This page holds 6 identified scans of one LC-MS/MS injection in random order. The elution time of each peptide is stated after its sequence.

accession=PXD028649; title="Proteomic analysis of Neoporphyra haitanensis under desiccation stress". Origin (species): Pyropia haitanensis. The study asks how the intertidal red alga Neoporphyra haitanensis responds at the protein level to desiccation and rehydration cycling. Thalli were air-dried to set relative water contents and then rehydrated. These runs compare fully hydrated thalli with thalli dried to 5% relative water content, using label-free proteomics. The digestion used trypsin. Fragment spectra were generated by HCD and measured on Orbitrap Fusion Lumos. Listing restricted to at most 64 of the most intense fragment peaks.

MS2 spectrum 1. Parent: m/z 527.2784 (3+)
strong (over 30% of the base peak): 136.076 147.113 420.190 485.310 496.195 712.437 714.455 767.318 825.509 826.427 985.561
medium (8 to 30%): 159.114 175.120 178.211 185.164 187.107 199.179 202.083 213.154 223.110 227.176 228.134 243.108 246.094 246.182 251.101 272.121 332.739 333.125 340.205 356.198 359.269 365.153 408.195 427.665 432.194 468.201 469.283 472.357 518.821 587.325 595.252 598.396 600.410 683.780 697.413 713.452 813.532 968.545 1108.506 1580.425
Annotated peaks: 147.113: y1 +K, 246.182: y2 +V, 359.269: y3 +L, 472.357: y4 +I, 600.410: y5 +Q, 714.455: y6 +N, 813.532: y7 +V, 985.561: y9 +GD, 251.101: b2 +YS, 496.195: b5 +GGM, 595.252: b6 +V, 767.318: b8 +GD, 697.413: y6-17, 968.545: y9-17, 223.110: a2, 202.083: int. SGG, 227.176: int. IL, 243.108: int. NQ, 246.094: int. GGM, 333.125: int. SGGM, 356.198: int. NQI, 136.076: Imm-Y
Call: YSGGMVGDVNQILVK
Match probability: 99%
Eluted at 43.8 min

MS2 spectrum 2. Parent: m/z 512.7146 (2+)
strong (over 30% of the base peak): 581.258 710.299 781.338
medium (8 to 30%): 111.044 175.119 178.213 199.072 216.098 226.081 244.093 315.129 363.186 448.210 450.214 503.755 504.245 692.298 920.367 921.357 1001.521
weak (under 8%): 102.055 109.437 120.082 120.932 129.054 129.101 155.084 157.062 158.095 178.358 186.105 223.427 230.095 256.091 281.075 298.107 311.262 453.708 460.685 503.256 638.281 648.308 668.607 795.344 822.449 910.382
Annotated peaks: 175.119: y1 +R, 363.186: y3 +GM, 450.214: y4 +S, 581.258: y5 +M, 710.299: y6 +E, 781.338: y7 +A, 910.382: y8 +E, 244.093: b2 +NE, 315.129: b3 +A, 158.095: y1-17, 692.298: y6-18, 226.081: b2-18, 298.107: b3-17, 216.098: a2, 102.055: Imm-E
Call: NEAEMSGMR
Match probability: 99%
Eluted at 10.4 min

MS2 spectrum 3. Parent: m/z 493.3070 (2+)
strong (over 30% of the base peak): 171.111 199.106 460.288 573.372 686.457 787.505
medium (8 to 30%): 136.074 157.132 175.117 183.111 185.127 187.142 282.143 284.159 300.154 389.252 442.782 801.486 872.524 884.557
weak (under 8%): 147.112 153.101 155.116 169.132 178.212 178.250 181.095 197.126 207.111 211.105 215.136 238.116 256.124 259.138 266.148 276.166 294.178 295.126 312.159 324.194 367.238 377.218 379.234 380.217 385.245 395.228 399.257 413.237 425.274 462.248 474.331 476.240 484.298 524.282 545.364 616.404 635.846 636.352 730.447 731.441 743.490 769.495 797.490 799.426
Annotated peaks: 175.117: y1 +R, 276.166: y2 +T, 389.252: y3 +L, 460.288: y4 +A, 573.372: y5 +I, 686.457: y6 +I, 787.505: y7 +T, 884.557: y8 +P, 442.782: y8(2+), 199.106: b2 +TP, 300.154: b3 +T, 413.237: b4 +I, 259.138: y2-17, 769.495: y7-18, 385.245: y7-18(2+), 181.095: b2-18, 282.143: b3-18, 395.228: b4-18, 171.111: a2, 484.298: parent-18(2+), 185.127: int. IA, 425.274: int. PTII
Call: TPTIIALTR
Match probability: 99%
Eluted at 35.4 min

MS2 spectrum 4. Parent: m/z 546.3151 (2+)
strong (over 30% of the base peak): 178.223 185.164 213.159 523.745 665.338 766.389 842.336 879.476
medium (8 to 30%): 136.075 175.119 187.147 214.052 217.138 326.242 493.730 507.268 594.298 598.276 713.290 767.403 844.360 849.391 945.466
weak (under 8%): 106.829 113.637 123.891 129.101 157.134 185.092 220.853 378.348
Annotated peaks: 175.119: y1 +R, 507.268: y5, 594.298: y6 +S, 665.338: y7 +A, 766.389: y8 +T, 879.476: y9 +L, 213.159: b2 +VI, 326.242: b3 +L, 185.164: a2
Call: VILTASGGAFR
Match probability: 99%
Eluted at 29.2 min

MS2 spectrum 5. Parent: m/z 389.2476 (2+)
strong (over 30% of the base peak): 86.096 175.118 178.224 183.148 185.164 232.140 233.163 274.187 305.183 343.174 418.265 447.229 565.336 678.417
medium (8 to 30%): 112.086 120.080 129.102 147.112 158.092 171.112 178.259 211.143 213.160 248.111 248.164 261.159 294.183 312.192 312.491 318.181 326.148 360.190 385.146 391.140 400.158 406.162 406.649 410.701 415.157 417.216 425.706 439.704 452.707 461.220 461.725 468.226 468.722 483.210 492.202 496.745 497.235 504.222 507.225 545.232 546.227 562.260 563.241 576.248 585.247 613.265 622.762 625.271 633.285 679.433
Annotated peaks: 147.112: y1 +K, 248.164: y2 +T, 305.183: y3 +G, 418.265: y4 +L, 565.336: y5 +F, 678.417: y6 +L, 213.160: b2 +VL, 129.102: y1-18, 185.164: a2, 318.181: int. FLG, 86.096: Imm-L/I, 120.080: Imm-F
Call: VLFLGTK
Match probability: 99%
Eluted at 34.1 min

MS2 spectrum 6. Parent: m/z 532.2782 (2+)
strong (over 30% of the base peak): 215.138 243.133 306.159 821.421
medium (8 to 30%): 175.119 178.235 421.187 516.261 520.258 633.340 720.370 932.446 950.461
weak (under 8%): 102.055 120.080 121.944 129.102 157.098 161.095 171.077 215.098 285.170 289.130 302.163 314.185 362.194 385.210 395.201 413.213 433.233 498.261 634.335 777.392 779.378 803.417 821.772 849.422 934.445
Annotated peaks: 175.119: y1 +R, 306.159: y2 +M, 421.187: y3 +D, 520.258: y4 +V, 633.340: y5 +L, 720.370: y6 +S, 821.421: y7 +T, 950.461: y8 +E, 243.133: b2 +IE, 289.130: y2-17, 803.417: y7-18, 932.446: y8-18, 215.138: a2, 102.055: Imm-E
Call: IETSLVDMR
Match probability: 99%
Eluted at 29.7 min